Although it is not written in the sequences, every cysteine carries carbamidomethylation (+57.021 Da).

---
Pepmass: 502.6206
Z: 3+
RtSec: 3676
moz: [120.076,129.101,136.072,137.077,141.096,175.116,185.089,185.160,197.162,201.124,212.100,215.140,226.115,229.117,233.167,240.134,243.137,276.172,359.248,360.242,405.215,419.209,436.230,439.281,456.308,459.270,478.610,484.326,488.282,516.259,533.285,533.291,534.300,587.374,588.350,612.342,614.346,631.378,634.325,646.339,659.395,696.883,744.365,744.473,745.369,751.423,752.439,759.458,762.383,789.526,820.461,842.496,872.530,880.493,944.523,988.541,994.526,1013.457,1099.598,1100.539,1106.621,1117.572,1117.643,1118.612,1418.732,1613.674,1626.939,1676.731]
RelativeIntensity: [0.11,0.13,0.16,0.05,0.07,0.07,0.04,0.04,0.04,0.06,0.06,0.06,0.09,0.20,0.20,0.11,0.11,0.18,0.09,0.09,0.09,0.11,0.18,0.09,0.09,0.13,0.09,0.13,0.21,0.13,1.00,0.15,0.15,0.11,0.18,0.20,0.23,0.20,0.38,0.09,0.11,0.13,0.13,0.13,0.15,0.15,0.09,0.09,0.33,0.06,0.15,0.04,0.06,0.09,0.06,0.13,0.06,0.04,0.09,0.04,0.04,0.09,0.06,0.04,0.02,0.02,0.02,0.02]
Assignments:
175.116	y1 +R
436.230	y3 +NF
533.285	y4 +P
634.325	y5 +T
762.383	y6 +Q
988.541	y8 +LL
696.883	y11 2+ +FKE
631.378	b5
744.473	b6 +L
872.530	b7 +Q
419.209	y3-NH3
516.259	y4-NH3
744.365	y6-H2O
745.369	y6-NH3
1099.598	y9-H2O
614.346	b5-NH3
233.167	a2
276.172	internal-FK
405.215	internal-FKE
Proposed sequence: IFKELLQTPNFR
Match confidence: almost certain, 99%
Close rivals: nothing close
Modified residues: none
Calculated monoisotopic mass: 1504.8402 Da
Precursor error: -0.2 ppm
Share of listed intensity explained: 47%
Bonds covered: 8 of 11
Neutral mass: 1504.840 Da

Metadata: Sample from Cyprinus carpio. Cleavage enzyme: trypsin. The measurements were made on TripleTOF 5600.